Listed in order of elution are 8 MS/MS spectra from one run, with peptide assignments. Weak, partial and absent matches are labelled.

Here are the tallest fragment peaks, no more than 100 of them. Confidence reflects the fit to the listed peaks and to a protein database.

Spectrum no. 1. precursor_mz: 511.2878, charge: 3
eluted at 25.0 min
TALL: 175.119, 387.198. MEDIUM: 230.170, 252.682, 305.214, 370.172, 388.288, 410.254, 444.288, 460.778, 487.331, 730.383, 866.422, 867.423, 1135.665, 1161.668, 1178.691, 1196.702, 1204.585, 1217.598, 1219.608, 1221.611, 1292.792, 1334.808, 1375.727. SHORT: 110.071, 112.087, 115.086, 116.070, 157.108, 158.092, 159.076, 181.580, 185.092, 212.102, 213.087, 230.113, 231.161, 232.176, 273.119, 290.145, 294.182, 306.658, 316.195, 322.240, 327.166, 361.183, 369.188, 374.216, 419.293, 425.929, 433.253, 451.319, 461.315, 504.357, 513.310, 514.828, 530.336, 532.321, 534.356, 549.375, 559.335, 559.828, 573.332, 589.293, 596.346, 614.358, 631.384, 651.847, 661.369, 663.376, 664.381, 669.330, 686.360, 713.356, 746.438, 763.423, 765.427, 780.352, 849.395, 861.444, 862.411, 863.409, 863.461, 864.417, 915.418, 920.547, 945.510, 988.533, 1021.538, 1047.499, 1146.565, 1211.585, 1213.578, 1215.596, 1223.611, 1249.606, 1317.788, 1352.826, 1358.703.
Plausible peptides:
  (+304.21)-RC(+47.98)TK(+304.21)PDR (high)
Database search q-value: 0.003; Species: Mus musculus; Precursor neutral mass: 1530.842 Da
Labelled peaks: y3 at 387.198, y1 at 175.119, tag ion at 305.214, y5^2 at 460.778, y3-NH3 at 370.172, y4^2 at 410.254, y1-NH3 at 158.092, b1 at 461.315, y2-NH3 at 273.119, y2 at 290.145, R-NH3 immonium at 112.087, y3-H2O at 369.188, b4^2 at 573.332, b2^2 at 306.658, b3 at 713.356, y1-H2O at 157.108, y5 at 920.547, b1^2 at 231.161, int(TK(+304.21)PD) at 746.438

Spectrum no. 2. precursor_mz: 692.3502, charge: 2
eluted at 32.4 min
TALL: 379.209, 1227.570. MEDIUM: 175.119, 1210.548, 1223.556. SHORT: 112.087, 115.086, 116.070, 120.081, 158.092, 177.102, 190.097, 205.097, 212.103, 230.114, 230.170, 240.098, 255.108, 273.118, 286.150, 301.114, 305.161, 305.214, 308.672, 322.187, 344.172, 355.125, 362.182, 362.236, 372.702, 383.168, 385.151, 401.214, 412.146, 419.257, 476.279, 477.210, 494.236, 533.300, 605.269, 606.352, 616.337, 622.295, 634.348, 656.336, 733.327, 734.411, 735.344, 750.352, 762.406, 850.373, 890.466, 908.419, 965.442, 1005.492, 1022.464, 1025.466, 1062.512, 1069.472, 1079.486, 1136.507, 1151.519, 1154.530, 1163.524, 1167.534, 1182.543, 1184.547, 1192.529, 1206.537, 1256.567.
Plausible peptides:
  (+304.21)-GGGGTQQDGFR (very high)
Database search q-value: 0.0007; Species: Mus musculus; Precursor neutral mass: 1382.686 Da
Labelled peaks: y3 at 379.209, y1 at 175.119, y1-NH3 at 158.092, F immonium at 120.081, int(GF-CO) at 177.102, b5 at 634.348, b4 at 533.300, y3-NH3 at 362.182, b6 at 762.406, b8 at 1005.492, y4-NH3 at 477.210, b1 at 362.236, y4 at 494.236, y10 at 1022.464, b3 at 476.279, b5-H2O at 616.337, y2-NH3 at 305.161, tag ion at 305.214, int(GF) at 205.097, y5 at 622.295, y6 at 750.352, a5 at 606.352, int(GGGT) at 273.118, b2 at 419.257, y2 at 322.187, y9 at 965.442, y5-NH3 at 605.269, R-NH3 immonium at 112.087, b9 at 1062.512, y8 at 908.419, a6 at 734.411, int(TQ) at 230.114, int(QDG) at 301.114, b7 at 890.466, y6-NH3 at 733.327, int(TQ-H2O) at 212.103

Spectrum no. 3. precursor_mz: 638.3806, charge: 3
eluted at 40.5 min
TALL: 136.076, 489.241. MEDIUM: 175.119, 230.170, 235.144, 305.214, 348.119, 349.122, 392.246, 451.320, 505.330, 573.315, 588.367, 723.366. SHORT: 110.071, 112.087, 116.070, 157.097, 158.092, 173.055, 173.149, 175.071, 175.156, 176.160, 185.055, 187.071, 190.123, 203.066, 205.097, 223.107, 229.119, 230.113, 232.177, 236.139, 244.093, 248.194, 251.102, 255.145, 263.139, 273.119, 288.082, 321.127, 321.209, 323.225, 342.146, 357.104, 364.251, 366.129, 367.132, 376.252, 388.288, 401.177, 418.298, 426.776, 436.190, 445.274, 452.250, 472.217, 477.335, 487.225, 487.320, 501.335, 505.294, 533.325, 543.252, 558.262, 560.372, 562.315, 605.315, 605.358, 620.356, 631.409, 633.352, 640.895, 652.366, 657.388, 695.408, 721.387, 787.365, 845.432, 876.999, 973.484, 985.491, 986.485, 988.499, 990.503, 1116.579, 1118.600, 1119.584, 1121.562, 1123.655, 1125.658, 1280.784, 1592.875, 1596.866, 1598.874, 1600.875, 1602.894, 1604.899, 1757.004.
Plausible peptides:
  (+304.21)-AEGAPN(+0.98)QGK(+304.21)K(+304.21) (moderate)
Precursor neutral mass: 1912.120 Da
Labelled peaks: tag ion at 305.214, y1 at 451.320, b4 at 633.352, b3 at 562.315, a4 at 605.358, b2 at 505.294, b1 at 376.252, b6 at 845.432, y6 at 1280.784, y6^2 at 640.895, b7 at 973.484

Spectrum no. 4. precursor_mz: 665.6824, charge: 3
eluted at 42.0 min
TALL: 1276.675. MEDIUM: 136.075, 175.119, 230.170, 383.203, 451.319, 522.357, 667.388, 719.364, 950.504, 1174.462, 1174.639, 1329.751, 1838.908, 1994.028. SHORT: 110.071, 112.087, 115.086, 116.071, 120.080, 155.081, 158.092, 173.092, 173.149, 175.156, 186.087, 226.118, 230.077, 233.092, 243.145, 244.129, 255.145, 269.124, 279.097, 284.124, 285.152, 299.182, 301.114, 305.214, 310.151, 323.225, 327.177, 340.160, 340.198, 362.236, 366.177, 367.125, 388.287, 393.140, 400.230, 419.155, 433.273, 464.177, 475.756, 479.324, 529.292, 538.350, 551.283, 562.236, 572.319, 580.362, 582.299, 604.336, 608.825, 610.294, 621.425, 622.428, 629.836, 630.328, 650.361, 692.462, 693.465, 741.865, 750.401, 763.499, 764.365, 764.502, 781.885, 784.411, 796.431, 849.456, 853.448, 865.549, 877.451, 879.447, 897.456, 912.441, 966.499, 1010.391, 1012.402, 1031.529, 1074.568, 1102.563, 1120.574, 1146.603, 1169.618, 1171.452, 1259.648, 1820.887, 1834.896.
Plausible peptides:
  (+304.21)-GANGDP(+15.99)GRPGEPGLPGAR (moderate)
Precursor neutral mass: 1994.025 Da
Labelled peaks: y13 at 1276.675, y10 at 950.504, y7 at 667.388, b5 at 719.364, y1 at 175.119, y4-NH3 at 383.203, y4 at 400.230, tag ion at 305.214, y13-NH3 at 1259.648, int(P(+15.99)GR) at 327.177, int(P(+15.99)GRPGE) at 610.294, int(PG) at 155.081, y1-NH3 at 158.092, int(PGA) at 226.118, b2 at 433.273, b1 at 362.236, b13^2 at 741.865, y13-H2O^2 at 629.836, y13-NH3^2 at 630.328, int(AN) at 186.087, y7-NH3 at 650.361, int(PGE) at 284.124, b4 at 604.336, y8 at 796.431, R-NH3 immonium at 112.087, y9 at 853.448, y12-NH3 at 1146.603, int(PGEPGL) at 551.283, y16^2 at 781.885, y10^2 at 475.756

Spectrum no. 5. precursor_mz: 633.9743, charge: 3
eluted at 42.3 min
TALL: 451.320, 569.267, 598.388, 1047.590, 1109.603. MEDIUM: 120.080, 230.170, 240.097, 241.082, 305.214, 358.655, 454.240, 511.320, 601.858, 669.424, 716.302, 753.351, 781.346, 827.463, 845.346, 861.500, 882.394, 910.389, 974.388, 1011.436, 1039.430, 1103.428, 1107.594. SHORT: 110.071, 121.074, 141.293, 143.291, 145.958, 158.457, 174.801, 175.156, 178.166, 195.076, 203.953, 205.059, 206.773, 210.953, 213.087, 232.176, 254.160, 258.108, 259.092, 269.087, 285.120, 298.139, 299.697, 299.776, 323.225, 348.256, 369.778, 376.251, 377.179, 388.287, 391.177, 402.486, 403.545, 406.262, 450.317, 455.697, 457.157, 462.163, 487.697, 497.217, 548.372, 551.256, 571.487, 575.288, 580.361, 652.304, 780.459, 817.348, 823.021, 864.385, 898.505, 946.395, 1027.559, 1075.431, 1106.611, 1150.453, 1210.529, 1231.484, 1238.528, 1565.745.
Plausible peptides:
  RPAEDM(+15.99)EEEQAFK(+304.21) (very high)
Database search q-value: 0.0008; Species: Mus musculus; Precursor neutral mass: 1898.901 Da
Labelled peaks: y1 at 451.320, y2 at 598.388, b5 at 569.267, b7 at 845.346, tag ion at 305.214, F immonium at 120.080, y3 at 669.424, b8 at 974.388, b6 at 716.302, b9-CH4SO at 1039.430, b8-CH4SO at 910.389, b9 at 1103.428, b7-CH4SO at 781.346, int(EE-H2O) at 241.082, b4 at 454.240, b6^2 at 358.655, int(EQ-H2O) at 240.097, b2 at 254.160, y4-NH3 at 780.459, a9 at 1075.431, b6-CH4SO at 652.304, a8 at 946.395, int(EE) at 259.092, y2^2 at 299.697, a7 at 817.348, b11-CH4SO at 1238.528, b5-H2O at 551.256, b8^2 at 487.697, b10 at 1231.484, int(EQ) at 258.108, int(PAE) at 298.139

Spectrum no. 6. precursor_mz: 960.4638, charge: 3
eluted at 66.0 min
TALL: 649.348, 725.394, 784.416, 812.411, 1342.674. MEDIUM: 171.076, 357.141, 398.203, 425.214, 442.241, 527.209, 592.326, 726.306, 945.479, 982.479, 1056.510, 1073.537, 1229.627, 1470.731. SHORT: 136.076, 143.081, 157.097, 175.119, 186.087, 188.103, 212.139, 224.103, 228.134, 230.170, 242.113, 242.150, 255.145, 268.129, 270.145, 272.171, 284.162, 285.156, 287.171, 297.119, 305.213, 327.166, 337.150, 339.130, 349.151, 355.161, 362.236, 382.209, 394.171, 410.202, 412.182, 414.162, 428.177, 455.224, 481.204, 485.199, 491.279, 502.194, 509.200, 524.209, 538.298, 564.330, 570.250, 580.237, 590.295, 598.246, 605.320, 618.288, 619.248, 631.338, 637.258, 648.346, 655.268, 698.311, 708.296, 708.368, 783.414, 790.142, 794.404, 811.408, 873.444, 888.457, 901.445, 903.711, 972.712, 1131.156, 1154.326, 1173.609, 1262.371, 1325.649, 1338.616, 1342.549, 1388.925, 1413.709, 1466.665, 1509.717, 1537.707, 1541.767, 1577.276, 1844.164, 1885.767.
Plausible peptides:
  (+304.21)-GETGYP(+15.99)GPSGDAGAP(+15.99)GVQGYP(+15.99)GLP(+15.99)GPR (moderate)
Precursor neutral mass: 2878.370 Da
Labelled peaks: y13 at 1342.674, b5 at 812.411, y7 at 725.394, a5 at 784.416, b4 at 649.348, y9 at 945.479, y10 at 1073.537, y4 at 442.241, int(P(+15.99)G) at 171.076, y4-NH3 at 425.214, int(P(+15.99)GPSGD) at 527.209, y15 at 1470.731, b7 at 982.479, b3 at 592.326, int(PSGD) at 357.141, y12 at 1229.627, int(P(+15.99)GVQ) at 398.203, y10-NH3 at 1056.510, int(P(+15.99)GV) at 270.145, b2 at 491.279, y7-NH3 at 708.368, y8 at 888.457, b13 at 1466.665, b1 at 362.236, Y immonium at 136.076, int(P(+15.99)G-CO) at 143.081, b11 at 1338.616, y16 at 1541.767, int(GPS) at 242.113, int(P(+15.99)GVQG) at 455.224, int(PSGDAG) at 485.199, b4-H2O at 631.338, int(P(+15.99)GVQGY) at 618.288, y2-NH3 at 255.145, b14 at 1537.707, y13-NH3 at 1325.649, int(GVQ) at 285.156, int(P(+15.99)GPSG) at 412.182, y1 at 175.119, int(P(+15.99)GP) at 268.129, y14 at 1413.709, int(GV) at 157.097, int(P(+15.99)GPS) at 355.161, int(PSGDA) at 428.177, int(QGY) at 349.151, b5-H2O at 794.404, a14 at 1509.717, int(GPS-H2O) at 224.103, y2 at 272.171, int(P(+15.99)GL) at 284.162, tag ion at 305.213, a3 at 564.330, int(VQ) at 228.134, int(QG) at 186.087, y5-NH3 at 538.298

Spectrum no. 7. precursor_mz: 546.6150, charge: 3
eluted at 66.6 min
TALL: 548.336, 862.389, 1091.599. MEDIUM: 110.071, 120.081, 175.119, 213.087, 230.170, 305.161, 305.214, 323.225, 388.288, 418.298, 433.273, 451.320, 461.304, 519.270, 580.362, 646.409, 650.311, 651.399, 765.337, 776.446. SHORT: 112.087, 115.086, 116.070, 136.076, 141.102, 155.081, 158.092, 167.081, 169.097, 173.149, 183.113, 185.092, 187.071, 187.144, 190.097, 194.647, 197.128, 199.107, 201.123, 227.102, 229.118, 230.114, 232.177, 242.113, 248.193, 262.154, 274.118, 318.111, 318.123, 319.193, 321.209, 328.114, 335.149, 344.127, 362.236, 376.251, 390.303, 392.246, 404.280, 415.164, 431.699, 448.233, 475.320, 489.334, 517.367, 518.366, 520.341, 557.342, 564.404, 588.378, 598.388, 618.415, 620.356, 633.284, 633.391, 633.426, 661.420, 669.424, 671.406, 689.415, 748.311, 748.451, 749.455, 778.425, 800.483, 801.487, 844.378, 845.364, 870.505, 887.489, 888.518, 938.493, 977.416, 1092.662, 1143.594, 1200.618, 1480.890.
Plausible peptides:
  DK(+304.21)LDPDMALC(+57.02)R (very high)
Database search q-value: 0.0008; Species: Mus musculus; Precursor neutral mass: 1636.823 Da
Labelled peaks: b2 at 548.336, y7 at 862.389, y5 at 650.311, y6 at 765.337, tag ion at 305.214, y1 at 175.119, y4 at 519.270, b4 at 776.446, b3 at 661.420, y3 at 448.233, y1-NH3 at 158.092, y2-NH3 at 318.123, y7^2 at 431.699, a2 at 520.341, int(PDM) at 344.127, y2 at 335.149, int(PDMA) at 415.164, y8 at 977.416, y7-NH3 at 845.364, int(DPD) at 328.114, a4 at 748.451, a3 at 633.426, int(DMA) at 318.111, y5-NH3 at 633.284, y6-NH3 at 748.311, R-NH3 immonium at 112.087, y7-H2O at 844.378

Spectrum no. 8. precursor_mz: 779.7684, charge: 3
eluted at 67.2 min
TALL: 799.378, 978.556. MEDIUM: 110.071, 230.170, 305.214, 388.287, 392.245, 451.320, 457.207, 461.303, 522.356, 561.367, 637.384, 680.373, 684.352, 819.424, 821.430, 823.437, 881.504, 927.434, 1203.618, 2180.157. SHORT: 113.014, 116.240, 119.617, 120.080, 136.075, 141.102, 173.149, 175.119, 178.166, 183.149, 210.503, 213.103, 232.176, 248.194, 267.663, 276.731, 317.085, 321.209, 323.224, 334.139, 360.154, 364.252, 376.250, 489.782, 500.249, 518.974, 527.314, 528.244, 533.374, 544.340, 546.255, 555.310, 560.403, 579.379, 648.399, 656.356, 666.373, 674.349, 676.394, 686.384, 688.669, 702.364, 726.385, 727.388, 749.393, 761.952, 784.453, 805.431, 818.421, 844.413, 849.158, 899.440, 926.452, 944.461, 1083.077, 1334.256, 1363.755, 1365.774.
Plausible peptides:
  (+304.21)-SYEN(+0.98)QK(+304.21)PPFDAK(+304.21) (very high)
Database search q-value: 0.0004; Species: Mus musculus; Precursor neutral mass: 2336.283 Da
Labelled peaks: y6 at 978.556, b4 at 799.378, y2 at 522.356, tag ion at 305.214, y1 at 451.320, y5 at 881.504, y3 at 637.384, b3 at 684.352, int(PPFD) at 457.207, b1 at 392.245, b5 at 927.434, b6^2 at 680.373, int(QK(+304.21)) at 561.367, y4 at 784.453, b2 at 555.310, a2 at 527.314, y6^2 at 489.782, int(N(+0.98)QK(+304.21)) at 676.394, Y immonium at 136.075, a5 at 899.440, int(PFD) at 360.154, a1 at 364.252, int(PPFDA) at 528.244, a3 at 656.356, int(QK(+304.21)-CO) at 533.374, int(EN(+0.98)QK(+304.21)) at 805.431, int(FDA) at 334.139, F immonium at 120.080

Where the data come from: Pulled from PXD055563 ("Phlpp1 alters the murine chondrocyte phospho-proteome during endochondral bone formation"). The sample material stems from Mus musculus. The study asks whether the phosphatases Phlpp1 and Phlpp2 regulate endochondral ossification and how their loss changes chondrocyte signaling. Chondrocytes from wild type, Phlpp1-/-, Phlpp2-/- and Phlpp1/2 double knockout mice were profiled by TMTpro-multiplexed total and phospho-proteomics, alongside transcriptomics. Sample details: material: chondrocytes; extract: total protein (unenriched); fraction: 04. Protease for the digest: trypsin. Instrument = Orbitrap Fusion Lumos.